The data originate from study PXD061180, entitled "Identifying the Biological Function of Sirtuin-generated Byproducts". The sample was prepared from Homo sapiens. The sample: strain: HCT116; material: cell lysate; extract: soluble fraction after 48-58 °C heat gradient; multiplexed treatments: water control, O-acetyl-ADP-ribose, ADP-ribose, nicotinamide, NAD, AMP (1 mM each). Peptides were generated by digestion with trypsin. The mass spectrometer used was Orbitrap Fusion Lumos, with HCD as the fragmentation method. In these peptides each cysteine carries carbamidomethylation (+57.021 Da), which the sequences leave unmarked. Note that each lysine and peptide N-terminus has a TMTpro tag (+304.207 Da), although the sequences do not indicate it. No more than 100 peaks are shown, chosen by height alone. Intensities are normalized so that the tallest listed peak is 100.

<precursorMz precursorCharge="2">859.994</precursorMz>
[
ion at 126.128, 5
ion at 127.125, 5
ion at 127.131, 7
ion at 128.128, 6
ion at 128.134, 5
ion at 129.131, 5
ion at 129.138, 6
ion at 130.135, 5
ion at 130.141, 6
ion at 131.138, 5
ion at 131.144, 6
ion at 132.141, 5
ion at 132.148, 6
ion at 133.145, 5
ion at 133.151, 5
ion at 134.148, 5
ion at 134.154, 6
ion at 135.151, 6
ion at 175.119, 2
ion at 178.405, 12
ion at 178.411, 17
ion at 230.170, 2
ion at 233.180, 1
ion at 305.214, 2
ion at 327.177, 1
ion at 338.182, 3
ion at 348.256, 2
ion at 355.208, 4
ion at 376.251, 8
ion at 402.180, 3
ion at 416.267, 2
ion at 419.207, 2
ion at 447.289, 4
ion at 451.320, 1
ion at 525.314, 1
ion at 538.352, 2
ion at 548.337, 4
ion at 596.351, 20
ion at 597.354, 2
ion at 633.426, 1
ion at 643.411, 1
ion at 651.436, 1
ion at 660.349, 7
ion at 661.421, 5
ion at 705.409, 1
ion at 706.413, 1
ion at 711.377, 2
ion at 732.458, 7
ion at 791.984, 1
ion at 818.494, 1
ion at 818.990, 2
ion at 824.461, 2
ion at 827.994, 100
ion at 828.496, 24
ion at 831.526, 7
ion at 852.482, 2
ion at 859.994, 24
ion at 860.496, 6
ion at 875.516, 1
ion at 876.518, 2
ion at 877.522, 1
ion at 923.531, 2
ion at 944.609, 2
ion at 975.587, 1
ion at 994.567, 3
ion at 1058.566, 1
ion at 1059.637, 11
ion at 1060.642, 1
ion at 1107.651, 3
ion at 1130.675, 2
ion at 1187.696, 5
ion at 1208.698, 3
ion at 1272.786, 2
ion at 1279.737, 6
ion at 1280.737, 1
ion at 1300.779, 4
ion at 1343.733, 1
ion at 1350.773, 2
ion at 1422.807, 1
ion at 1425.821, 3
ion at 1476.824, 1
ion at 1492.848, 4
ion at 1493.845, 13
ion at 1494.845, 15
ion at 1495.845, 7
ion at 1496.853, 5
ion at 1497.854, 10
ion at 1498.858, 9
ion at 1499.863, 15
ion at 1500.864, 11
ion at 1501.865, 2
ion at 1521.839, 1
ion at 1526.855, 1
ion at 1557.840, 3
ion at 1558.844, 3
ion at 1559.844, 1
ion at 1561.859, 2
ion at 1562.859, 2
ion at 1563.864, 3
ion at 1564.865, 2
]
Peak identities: y1 +R 175.119, y3 +PM[+15.9949] 419.207, y6 +AGI 660.349, y10 1058.566, y13 +ATL 1343.733, b1 +A 376.251, b2 +A 447.289, b3 +T 548.337, b4 +L 661.421, b5 +A 732.458, b6 +V 831.526, b7 +L 944.609, b8 +D 1059.637, b9 +A 1130.675, b10 +G 1187.696, b11 +I 1300.779, y3-CH4SO 355.208, y3-NH3 402.180, y5-CH4SO 525.314, y6-CH4SO 596.351, y7-CH4SO 711.377, y8-CH4SO 824.461, y9-CH4SO 923.531, y10-CH4SO 994.567, y11-CH4SO 1107.651, y12-CH4SO 1208.698, y13-CH4SO 1279.737, b4-H2O 643.411, b13-H2O 1526.855, a1 348.256, a4 633.426, a11 1272.786, p-CH4SO²⁺ 827.994, p²⁺ 859.994, intact tag 305.214, reporter 126.128, reporter 127.125, reporter 127.131, reporter 128.128, reporter 128.134, reporter 129.131, reporter 129.138, reporter 130.135, reporter 130.141, reporter 131.138, reporter 131.144, reporter 132.141, reporter 132.148, reporter 133.145, reporter 133.151, reporter 134.148, reporter 134.154, reporter 135.151, y6-CH4SO+i 597.354, p-CH4SO²⁺+i 828.496, p²⁺+i 860.496, b8+i 1060.642, y13-CH4SO+i 1280.737
Top candidate: AATLAVLDAGIPM[+15.9949]R
Posterior probability: 95%
Runners-up: none close
Modifications: oxidation on M13
Calculated monoisotopic mass: 1717.9721 Da
Intensity explained: 69%
From protein: Exosome complex component RRP41 (EXOSC4, Q9NPD3)
Location: 141-154
Observed mass: 1717.973 Da
Peptide ends: one end was not made by the enzyme